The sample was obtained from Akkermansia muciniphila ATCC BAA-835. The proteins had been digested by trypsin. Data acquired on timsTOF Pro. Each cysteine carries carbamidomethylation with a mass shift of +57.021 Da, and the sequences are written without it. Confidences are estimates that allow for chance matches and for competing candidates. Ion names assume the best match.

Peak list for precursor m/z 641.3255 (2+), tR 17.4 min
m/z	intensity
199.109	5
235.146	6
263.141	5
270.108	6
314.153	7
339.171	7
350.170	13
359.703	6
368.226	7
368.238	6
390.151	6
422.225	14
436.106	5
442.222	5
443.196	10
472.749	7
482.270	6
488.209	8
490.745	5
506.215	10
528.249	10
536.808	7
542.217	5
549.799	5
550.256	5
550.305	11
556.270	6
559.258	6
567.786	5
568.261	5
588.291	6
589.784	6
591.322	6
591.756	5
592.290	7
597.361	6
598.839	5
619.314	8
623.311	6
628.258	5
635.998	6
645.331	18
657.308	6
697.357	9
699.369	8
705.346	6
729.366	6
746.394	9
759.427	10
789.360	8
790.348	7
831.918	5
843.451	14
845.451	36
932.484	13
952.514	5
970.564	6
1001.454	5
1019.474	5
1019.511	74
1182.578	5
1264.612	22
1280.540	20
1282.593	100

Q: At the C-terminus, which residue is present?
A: Valine (V).

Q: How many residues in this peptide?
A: Residue count: 11.

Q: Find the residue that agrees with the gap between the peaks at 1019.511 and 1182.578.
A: Measured gap 163.067 versus residue mass 163.063: a match to tyrosine (Y).

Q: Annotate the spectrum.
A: 235.146: a2 | 263.141: b2 | 350.170: b3 | 368.226: y3 | 482.270: y4 | 506.215: b5-H2O | 619.314: b6-H2O | 645.331: y5 | 845.451: y7 | 932.484: y8 | 1019.511: y9 | 1182.578: y10

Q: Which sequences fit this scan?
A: VYSSSIYNHLV (very strong, 99%)

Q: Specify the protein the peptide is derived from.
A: Glycoside hydrolase family 16 (Amuc_2108, B2UPN9), residues 286 to 296.

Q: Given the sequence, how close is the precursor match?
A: Calculated m/z 641.3273 implies an error of -2.8 ppm.